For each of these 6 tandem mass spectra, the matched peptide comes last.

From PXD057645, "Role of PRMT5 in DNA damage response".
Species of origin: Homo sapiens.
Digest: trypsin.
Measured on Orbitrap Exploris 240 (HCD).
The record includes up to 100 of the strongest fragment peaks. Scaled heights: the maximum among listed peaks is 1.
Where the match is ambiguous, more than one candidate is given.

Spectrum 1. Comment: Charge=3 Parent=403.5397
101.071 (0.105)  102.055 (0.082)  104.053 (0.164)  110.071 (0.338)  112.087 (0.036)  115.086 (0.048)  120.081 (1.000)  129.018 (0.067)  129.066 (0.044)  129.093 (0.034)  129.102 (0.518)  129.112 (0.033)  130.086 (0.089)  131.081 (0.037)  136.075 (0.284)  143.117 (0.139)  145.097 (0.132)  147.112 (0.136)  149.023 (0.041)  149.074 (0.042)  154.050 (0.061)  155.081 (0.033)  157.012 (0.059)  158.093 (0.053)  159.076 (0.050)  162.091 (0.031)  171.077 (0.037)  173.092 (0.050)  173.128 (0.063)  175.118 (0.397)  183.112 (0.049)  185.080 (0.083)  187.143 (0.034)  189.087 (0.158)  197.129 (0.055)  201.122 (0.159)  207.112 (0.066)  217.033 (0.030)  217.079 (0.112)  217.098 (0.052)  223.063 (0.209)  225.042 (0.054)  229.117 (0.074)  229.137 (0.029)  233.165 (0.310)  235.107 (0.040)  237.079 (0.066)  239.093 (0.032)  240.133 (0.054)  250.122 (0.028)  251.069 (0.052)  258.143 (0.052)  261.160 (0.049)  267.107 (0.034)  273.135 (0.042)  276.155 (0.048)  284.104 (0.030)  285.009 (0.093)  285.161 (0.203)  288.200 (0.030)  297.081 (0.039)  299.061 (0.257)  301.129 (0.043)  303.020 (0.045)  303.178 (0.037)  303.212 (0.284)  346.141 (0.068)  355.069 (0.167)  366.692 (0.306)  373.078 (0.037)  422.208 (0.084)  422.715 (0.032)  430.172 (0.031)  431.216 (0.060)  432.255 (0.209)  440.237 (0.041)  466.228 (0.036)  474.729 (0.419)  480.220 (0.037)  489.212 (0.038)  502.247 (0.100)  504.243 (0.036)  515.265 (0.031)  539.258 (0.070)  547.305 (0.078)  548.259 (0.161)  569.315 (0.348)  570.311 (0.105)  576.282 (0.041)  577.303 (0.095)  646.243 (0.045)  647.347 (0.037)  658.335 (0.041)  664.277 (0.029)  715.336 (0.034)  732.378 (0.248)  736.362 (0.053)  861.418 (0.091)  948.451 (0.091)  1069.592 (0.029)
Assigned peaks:
| m/z | ion |
|---|---|
| 102.055 | immonium E |
| 110.071 | immonium H |
| 112.087 | immonium R-17 |
| 120.081 | immonium F |
| 129.112 | immonium R |
| 136.075 | immonium Y |
| 158.093 | y1-17 |
| 175.118 | y1 |
| 189.087 | int. SE-28 |
| 207.112 | int. FS-28 |
| 217.079 | int. SE |
| 217.098 | int. FS-18 |
| 233.165 | a2 |
| 235.107 | int. FS |
| 240.133 | int. EK-18 |
| 258.143 | int. EK |
| 261.160 | b2 |
| 267.107 | int. HE |
| 273.135 | int. YH-28 |
| 276.155 | y4-18^2+ |
| 285.161 | y4^2+ |
| 301.129 | int. YH |
| 303.212 | y2 |
| 366.692 | y5^2+ |
| 422.208 | y6-18^2+ |
| 430.172 | int. EYH |
| 431.216 | y6^2+ |
| 432.255 | y3 |
| 474.729 | y7^2+ |
| 539.258 | y8-18^2+ |
| 548.259 | y8^2+ |
| 569.315 | y4 |
| 732.378 | y5 |
| 861.418 | y6 |
| 948.451 | y7 |
Best match: LFSEYHEKR [very high]
PTMs: none
Precursor error: -1.1 ppm
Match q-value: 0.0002

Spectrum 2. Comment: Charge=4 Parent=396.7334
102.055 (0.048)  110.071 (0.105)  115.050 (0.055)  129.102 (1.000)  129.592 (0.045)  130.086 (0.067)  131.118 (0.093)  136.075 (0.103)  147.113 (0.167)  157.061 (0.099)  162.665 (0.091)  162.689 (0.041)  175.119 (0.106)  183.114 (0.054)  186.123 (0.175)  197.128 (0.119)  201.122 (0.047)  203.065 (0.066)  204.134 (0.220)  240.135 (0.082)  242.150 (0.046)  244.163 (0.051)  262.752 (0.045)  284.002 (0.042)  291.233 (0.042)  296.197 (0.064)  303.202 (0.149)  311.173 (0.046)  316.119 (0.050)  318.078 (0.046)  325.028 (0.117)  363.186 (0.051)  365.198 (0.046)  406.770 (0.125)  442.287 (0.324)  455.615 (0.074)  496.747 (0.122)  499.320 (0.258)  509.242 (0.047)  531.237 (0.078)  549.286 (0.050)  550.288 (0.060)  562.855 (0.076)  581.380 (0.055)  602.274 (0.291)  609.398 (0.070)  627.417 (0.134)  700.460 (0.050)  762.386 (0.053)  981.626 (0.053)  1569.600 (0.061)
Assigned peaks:
| m/z | ion |
|---|---|
| 102.055 | immonium E |
| 129.102 | y1-18 |
| 130.086 | y1-17 |
| 147.113 | y1 |
| 186.123 | y2-18 |
| 203.065 | b2 |
| 204.134 | y2 |
| 242.150 | int. AAV |
| 296.197 | int. PVV |
| 303.202 | y3 |
| 406.770 | y8^2+ |
| 442.287 | y9^2+ |
| 499.320 | y5 |
| 531.237 | b5 |
| 562.855 | y12^2+ |
| 602.274 | b6 |
| 627.417 | y6 |
Best match: SDEKAAVAGKKPVVGK [very high]
PTMs: none
Precursor error: +0.2 ppm
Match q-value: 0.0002

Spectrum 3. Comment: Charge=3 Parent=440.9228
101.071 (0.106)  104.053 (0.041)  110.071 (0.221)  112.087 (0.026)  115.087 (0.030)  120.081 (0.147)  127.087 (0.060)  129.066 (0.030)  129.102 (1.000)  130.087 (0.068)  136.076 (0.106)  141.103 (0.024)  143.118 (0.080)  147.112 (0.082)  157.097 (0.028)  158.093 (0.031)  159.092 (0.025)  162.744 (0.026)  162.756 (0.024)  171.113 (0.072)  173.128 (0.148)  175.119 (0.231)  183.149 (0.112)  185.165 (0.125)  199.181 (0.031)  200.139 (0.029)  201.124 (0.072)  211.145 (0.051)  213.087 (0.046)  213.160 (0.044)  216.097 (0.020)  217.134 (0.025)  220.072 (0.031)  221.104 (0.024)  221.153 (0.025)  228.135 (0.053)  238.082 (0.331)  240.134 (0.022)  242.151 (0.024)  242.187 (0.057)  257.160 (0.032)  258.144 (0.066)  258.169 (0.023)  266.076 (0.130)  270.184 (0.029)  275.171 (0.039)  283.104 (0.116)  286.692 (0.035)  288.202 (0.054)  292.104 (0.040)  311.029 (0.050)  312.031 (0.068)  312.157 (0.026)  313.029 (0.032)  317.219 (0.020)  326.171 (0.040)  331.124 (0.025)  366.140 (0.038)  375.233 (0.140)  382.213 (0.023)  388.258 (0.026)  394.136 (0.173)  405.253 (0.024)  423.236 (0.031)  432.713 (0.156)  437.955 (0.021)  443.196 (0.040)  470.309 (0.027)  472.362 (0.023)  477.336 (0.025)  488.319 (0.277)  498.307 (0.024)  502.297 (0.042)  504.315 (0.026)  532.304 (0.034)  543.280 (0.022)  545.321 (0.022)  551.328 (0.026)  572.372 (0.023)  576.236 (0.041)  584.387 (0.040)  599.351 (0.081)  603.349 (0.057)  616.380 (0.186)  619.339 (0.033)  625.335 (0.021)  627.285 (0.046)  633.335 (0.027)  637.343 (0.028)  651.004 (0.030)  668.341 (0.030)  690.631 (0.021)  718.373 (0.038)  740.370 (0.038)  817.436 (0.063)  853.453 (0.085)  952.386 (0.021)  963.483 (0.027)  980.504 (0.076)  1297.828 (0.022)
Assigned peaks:
| m/z | ion |
|---|---|
| 101.071 | immonium Q |
| 129.102 | y1-18 |
| 130.087 | y1-17 |
| 136.076 | immonium Y |
| 147.112 | y1 |
| 185.165 | a2 |
| 213.160 | b2 |
| 257.160 | y2-18 |
| 258.144 | y2-17 |
| 275.171 | y2 |
| 388.258 | y3 |
| 502.297 | y4 |
| 504.315 | b4 |
| 603.349 | y5 |
| 718.373 | y6 |
| 817.436 | y7 |
| 963.483 | y8-17 |
| 980.504 | y8 |
Best match: VLKYVDTNLQK [high]
PTMs: none
Precursor error: +1.3 ppm
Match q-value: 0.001

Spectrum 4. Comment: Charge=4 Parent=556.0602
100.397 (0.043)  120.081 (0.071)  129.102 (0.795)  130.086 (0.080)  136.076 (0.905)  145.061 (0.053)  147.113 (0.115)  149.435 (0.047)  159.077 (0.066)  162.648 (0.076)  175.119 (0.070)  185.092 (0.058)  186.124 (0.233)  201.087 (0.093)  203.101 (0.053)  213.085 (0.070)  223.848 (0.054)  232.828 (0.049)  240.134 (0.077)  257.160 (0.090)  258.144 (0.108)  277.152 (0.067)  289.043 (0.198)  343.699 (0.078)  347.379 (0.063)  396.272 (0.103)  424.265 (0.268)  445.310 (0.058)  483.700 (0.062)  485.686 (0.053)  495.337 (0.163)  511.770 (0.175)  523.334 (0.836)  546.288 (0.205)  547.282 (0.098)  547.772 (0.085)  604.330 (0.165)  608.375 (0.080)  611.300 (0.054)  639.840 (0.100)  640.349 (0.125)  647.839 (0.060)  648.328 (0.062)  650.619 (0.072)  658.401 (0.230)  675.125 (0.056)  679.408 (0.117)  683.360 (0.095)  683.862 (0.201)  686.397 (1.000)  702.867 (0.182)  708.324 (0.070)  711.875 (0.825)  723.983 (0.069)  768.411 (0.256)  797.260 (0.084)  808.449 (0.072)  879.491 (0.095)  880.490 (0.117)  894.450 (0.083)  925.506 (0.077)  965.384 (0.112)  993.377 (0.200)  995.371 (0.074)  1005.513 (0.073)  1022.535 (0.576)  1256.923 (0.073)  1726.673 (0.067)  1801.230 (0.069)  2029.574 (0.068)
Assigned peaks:
| m/z | ion |
|---|---|
| 129.102 | y1-18 |
| 130.086 | y1-17 |
| 136.076 | immonium Y |
| 145.061 | int. GS |
| 147.113 | y1 |
| 159.077 | int. SA |
| 186.124 | int. GK |
| 257.160 | y2-18 |
| 258.144 | y2-17 |
| 277.152 | int. YI |
| 343.699 | b6^2+ |
| 396.272 | a4 |
| 424.265 | b4 |
| 495.337 | a5 |
| 511.770 | y8^2+ |
| 523.334 | b5 |
| 604.330 | y10^2+ |
| 639.840 | y11^2+ |
| 658.401 | a6 |
| 683.360 | y12^2+ |
| 686.397 | b6 |
| 702.867 | y13-18^2+ |
| 711.875 | y13^2+ |
| 768.411 | y14^2+ |
| 1005.513 | y8-17 |
| 1022.535 | y8 |
Best match: RPAVVYIGSAGKPHERVEQK [high]
PTMs: none
Precursor error: -0.5 ppm
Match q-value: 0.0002

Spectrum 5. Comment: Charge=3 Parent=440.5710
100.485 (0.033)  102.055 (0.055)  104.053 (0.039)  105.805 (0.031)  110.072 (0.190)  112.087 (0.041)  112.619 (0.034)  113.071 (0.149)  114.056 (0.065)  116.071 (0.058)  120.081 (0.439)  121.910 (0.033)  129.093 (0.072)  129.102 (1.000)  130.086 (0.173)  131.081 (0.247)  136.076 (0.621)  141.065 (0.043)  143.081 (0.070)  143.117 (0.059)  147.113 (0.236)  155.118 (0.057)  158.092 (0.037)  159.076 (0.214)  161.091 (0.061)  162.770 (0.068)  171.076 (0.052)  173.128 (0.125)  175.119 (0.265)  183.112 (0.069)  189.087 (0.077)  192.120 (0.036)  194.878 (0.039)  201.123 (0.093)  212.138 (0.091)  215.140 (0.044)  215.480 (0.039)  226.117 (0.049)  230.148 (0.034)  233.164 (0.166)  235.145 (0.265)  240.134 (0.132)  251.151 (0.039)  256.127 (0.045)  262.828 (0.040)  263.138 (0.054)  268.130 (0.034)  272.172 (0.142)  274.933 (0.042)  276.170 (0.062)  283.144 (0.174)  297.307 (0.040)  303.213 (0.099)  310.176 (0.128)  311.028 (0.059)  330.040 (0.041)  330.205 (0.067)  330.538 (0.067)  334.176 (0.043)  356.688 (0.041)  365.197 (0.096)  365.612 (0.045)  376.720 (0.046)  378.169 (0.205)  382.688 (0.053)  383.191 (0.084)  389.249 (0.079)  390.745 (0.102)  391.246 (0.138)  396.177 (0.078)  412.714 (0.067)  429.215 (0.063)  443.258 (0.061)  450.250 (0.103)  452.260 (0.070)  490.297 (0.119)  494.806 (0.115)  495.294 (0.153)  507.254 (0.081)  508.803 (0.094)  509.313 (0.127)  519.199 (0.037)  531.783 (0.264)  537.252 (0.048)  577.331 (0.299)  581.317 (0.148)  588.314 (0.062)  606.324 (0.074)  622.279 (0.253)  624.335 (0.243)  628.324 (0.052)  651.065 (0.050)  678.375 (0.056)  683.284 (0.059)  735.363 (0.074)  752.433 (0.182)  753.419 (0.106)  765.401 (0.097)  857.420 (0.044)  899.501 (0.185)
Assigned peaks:
| m/z | ion |
|---|---|
| 102.055 | immonium E |
| 120.081 | immonium F |
| 129.102 | y1-18 |
| 130.086 | y1-17 |
| 131.081 | a2 |
| 136.076 | immonium Y |
| 141.065 | b2-18 |
| 147.113 | y1 |
| 159.076 | b2 |
| 230.148 | a3 |
| 240.134 | b3-18 |
| 310.176 | y2 |
| 376.720 | y6^2+ |
| 443.258 | int. KEGK |
| 450.250 | y7^2+ |
| 495.294 | y4 |
| 531.783 | y8^2+ |
| 581.317 | y9^2+ |
| 606.324 | y5-18 |
| 624.335 | y5 |
| 752.433 | y6 |
| 899.501 | y7 |
Best match: GTVYFKEGKYK [very high]
PTMs: none
Precursor error: -0.7 ppm
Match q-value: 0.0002

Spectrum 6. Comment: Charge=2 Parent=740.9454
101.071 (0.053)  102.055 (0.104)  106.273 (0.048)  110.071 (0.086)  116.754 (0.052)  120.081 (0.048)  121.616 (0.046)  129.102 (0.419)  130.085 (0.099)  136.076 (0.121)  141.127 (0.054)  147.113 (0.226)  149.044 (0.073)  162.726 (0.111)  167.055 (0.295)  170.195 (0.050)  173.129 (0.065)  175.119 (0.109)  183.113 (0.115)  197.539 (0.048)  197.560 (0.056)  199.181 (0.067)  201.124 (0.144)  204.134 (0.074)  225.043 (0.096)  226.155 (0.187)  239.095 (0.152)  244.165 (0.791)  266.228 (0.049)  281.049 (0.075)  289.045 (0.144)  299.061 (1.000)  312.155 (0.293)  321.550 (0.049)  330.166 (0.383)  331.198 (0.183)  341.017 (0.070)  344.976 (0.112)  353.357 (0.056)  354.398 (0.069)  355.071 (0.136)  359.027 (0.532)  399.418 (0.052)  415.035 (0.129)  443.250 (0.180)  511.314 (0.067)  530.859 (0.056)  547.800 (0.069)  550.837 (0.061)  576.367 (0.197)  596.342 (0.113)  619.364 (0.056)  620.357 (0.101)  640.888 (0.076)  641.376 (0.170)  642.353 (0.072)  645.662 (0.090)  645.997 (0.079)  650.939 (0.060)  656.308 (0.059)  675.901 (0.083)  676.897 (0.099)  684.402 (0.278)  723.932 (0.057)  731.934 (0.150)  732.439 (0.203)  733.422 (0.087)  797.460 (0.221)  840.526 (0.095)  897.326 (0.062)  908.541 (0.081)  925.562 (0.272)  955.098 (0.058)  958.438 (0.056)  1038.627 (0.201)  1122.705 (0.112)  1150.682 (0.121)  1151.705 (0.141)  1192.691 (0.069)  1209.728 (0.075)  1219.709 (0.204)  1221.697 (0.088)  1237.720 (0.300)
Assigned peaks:
| m/z | ion |
|---|---|
| 102.055 | immonium E |
| 129.102 | y1-18 |
| 130.085 | y1-17 |
| 147.113 | y1 |
| 173.129 | a2 |
| 183.113 | b2-18 |
| 201.124 | b2 |
| 226.155 | y2-18 |
| 244.165 | y2 |
| 312.155 | b3-18 |
| 330.166 | b3 |
| 331.198 | y3 |
| 443.250 | b4 |
| 511.314 | y9-17^2+ |
| 576.367 | y10^2+ |
| 619.364 | b11^2+ |
| 640.888 | y11^2+ |
| 675.901 | y12-17^2+ |
| 684.402 | y12^2+ |
| 731.934 | parent-18^2+ |
| 732.439 | parent-17^2+ |
| 797.460 | y7 |
| 840.526 | b7 |
| 908.541 | y8-17 |
| 925.562 | y8 |
| 1038.627 | y9 |
| 1122.705 | a10 |
| 1150.682 | b10 |
| 1151.705 | y10 |
| 1209.728 | a11 |
| 1219.709 | b11-18 |
| 1237.720 | b11 |
Best match: ISELIKRPNVSPK [very high]
PTMs: none
Precursor error: -0.7 ppm
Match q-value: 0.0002